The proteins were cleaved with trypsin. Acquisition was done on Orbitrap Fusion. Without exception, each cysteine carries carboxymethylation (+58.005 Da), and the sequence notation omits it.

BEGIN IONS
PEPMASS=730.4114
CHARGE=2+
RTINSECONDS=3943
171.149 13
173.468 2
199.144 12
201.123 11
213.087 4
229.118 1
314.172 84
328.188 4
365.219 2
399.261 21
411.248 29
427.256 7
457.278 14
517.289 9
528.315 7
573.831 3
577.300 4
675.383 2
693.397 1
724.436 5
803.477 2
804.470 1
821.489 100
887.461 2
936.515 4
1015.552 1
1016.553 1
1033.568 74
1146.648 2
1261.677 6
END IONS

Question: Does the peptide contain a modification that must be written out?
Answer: No, nothing to report.

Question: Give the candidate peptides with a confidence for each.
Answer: VVDIPDPPVAPNVK
Probability: 99%

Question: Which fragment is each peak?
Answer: 457.278 -> y4, 528.315 -> y5, 724.436 -> y7, 821.489 -> y8, 411.248 -> y8 2+, 936.515 -> y9, 1033.568 -> y10, 517.289 -> y10 2+, 1146.648 -> y11, 573.831 -> y11 2+, 1261.677 -> y12, 199.144 -> b2, 314.172 -> b3, 427.256 -> b4, 804.470 -> y8-NH3, 1015.552 -> y10-H2O, 171.149 -> a2, 399.261 -> a4, 201.123 -> internal-DI-CO, 213.087 -> internal-PD, 229.118 -> internal-DI, 328.188 -> internal-VDI, 365.219 -> internal-PPVA, 577.300 -> internal-PDPPVA, 1016.553 -> y10-H2O iso1

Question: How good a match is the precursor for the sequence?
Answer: With a calculated m/z of 730.4114, the error comes to 0.0 ppm.